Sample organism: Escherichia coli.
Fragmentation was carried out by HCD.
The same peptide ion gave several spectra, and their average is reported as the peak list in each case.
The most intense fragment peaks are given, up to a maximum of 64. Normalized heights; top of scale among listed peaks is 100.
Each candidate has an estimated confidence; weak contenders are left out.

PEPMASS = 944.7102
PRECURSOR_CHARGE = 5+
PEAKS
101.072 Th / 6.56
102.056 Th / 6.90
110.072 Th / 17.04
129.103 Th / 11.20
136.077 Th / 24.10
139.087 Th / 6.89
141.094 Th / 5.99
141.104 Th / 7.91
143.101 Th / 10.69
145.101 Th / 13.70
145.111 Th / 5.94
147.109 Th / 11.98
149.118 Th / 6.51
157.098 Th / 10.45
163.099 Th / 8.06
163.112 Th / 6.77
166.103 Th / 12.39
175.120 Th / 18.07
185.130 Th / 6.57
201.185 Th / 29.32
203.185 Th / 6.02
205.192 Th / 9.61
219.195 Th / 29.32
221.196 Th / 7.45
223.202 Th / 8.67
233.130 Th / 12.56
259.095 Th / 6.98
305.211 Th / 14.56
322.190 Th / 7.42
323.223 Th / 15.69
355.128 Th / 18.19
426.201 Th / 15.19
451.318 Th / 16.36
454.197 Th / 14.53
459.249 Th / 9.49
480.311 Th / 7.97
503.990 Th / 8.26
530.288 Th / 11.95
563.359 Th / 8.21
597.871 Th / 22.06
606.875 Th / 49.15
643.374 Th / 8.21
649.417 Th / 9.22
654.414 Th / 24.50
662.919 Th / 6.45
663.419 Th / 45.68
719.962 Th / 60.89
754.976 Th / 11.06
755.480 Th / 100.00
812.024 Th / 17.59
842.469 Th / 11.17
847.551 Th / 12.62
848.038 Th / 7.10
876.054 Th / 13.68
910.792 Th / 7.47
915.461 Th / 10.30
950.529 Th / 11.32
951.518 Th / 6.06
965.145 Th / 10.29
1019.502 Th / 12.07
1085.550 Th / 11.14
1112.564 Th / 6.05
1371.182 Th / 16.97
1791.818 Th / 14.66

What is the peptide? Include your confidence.
1. (itraq8)-K(itraq8)TSSLSILAIAGVEPYQEK(itraq8)PGEEYMNEAQLAHFR (99%)

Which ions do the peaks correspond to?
{"y1": 175.12, "y2": 322.19, "y3": 459.25, "y4": 530.29, "y5": 643.37, "y7": 842.47, "y9": 1085.55, "y15": 1791.82, "y16(2+)": 1112.56, "y20(2+)": 1371.18, "b5(2+)": 563.36, "b6(2+)": 606.88, "b7(2+)": 663.42, "b8(2+)": 719.96, "b9(2+)": 755.48, "b10(2+)": 812.02, "b11(2+)": 847.55, "b12(2+)": 876.05, "b6-H2O(2+)": 597.87, "b7-H2O(2+)": 654.41, "int. GV-CO": 129.10, "int. GV": 157.10, "int. LA": 185.13, "int. EE": 259.10, "int. PYQEK(itraq8)": 950.53, "imm Q": 101.07, "imm E": 102.06, "imm H": 110.07, "imm Y": 136.08, "intact tag": 305.21, "b11(2+) isotope": 848.04, "int. PYQEK(itraq8) isotope": 951.52}

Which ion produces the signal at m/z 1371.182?
That's y20(2+) at m/z 1371.182, in other words the last 20 residues (PYQEKPGEEYMNEAQLAHFR), charge 2+.

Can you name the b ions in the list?
b5, b6, b7, b8, b9, b10, b11 and b12.